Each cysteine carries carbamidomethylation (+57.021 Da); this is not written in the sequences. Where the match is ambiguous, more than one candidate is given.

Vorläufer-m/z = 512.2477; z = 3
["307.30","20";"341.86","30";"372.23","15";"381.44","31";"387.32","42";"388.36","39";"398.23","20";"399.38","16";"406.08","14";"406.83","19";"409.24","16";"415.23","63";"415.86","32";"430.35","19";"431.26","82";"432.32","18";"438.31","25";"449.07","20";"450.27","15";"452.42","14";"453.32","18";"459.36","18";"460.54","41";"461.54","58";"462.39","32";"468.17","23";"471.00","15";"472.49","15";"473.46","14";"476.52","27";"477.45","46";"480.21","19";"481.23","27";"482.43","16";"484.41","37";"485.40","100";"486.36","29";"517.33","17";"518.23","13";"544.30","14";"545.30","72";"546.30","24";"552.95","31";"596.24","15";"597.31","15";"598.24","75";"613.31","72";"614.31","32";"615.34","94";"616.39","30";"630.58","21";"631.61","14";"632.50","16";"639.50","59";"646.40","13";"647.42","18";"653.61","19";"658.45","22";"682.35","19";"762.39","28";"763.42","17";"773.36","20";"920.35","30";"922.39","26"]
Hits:
- HAYLQCM[Oxidation]LASYR[Label:13C(6)] | 99%
Formula: C60[13C]6H101N19O19S2 | Intensity explained: 35% | Bond coverage: 5 of 11 | Protein: Stalled ribosome sensor GCN1 (GCN1, Q92616) | Protein positions: 444-455 | Neutral mass: 1533.721 Da | Residues whose order the peaks leave open: H1-Y3, L4-Q5, L8-A9, S10-R12
Matched peaks: b5++ = 307.30, b3 = 372.23, b6++ = 387.32, y3 = 431.26, y3 iso1 = 432.32, b7++ = 460.54, y7++ = 461.54, b9++ = 552.95, b10++ or b5-NH3 = 596.24, b5 = 613.31, b5 iso1 = 614.31, y5 = 615.34, y5 iso1 = 616.39, y6 = 762.39, y6 iso1 = 763.42, b6 = 773.36, b7 = 920.35, y7 = 922.39

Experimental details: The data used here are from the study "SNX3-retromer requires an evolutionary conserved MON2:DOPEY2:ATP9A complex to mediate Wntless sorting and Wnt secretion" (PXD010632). Sampled organism(s): Homo sapiens. Experimental condition: strain: RPE-1; material: cell lysate; extract: GFP nanotrap immunoprecipitation; silac channels: GFP (light), GFP-SNX3 (medium), GFP-SNX12 (heavy). Cleavage enzyme: trypsin. Tandem mass spectra were obtained on LTQ Orbitrap Velos by means of CID fragmentation. Fragment masses are of low resolution, good to about 0.5 m/z.